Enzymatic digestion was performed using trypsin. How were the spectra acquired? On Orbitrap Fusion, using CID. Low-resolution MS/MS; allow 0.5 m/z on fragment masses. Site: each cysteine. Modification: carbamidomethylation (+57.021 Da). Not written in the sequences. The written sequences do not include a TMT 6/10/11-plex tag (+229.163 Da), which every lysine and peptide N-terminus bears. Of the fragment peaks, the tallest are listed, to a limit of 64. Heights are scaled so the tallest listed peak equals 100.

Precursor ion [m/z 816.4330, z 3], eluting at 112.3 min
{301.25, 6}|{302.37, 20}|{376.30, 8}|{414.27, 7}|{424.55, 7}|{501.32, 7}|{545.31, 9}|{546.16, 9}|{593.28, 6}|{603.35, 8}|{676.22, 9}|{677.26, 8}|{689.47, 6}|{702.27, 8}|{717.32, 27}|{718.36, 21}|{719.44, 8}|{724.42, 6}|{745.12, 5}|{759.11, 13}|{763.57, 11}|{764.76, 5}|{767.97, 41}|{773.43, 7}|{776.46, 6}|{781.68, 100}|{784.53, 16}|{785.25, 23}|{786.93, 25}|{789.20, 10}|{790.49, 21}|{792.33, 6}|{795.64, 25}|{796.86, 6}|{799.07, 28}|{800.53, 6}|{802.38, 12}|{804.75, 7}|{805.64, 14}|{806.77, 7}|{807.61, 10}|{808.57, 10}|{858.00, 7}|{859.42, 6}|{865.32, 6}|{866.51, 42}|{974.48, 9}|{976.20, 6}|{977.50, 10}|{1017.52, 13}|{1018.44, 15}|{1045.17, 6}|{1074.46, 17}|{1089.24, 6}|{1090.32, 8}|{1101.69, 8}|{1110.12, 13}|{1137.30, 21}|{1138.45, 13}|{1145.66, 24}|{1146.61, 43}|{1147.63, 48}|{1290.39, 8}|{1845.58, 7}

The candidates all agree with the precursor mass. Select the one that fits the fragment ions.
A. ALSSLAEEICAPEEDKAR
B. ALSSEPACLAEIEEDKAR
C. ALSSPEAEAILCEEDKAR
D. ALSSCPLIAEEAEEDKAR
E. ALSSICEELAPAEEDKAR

Select B (ALSSEPACLAEIEEDKAR). Count the b and y ions that match: 14 for A, 19 for B, 15 for C, 15 for D and 13 for E.

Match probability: 99%
Annotation:
- y3, 603.35
- y3^2, 302.37
- y10^2, 702.27
- y11^2, 781.68
- y15^2, 974.48
- y17^2, 1074.46
- b1, 301.25
- b2, 414.27
- b3, 501.32
- b5, 717.32
- b14^2, 865.32
- b16^2, 1101.69
- b17^2, 1137.30
- y12-H2O^2, 808.57
- a5, 689.47
- y7^2 or y12^3, 545.31
- y16^2 or a8, 1017.52